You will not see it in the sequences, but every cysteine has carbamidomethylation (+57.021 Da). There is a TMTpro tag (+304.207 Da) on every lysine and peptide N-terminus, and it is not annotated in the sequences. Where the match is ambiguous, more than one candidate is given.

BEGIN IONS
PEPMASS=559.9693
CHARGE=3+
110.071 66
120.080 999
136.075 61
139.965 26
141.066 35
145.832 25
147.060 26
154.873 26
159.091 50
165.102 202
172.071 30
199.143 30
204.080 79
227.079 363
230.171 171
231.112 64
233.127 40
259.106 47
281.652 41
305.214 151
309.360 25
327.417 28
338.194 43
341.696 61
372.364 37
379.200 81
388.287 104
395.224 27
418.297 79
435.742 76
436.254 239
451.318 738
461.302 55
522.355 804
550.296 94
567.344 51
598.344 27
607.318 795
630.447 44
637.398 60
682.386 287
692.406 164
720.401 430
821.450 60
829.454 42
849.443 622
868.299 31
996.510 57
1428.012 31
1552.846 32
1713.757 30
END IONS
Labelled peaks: 451.318 (y1 +K), 522.355 (y2 +A), 682.386 (y3 +C), 341.696 (y3++), 829.454 (y4 +F), 436.254 (b1 +M), 550.296 (b2 +N), 607.318 (b3 +G), 720.401 (b4 +L), 849.443 (b5 +E), 996.510 (b6 +F), 692.406 (a4), 821.450 (a5), 172.071 (int NG), 120.080 (F immonium), 305.214 (intact tag)
Suggested sequence: MNGLEFCAK (high)
PTMs: only the fixed ones | Precursor mass error: -0.9 ppm | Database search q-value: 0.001 | Observed mass: 1676.886 Da

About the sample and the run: Proteins were digested with trypsin. Instrument | Orbitrap Exploris 480. Where isotope peaks gave a fragment's charge, it was converted to its singly charged m/z.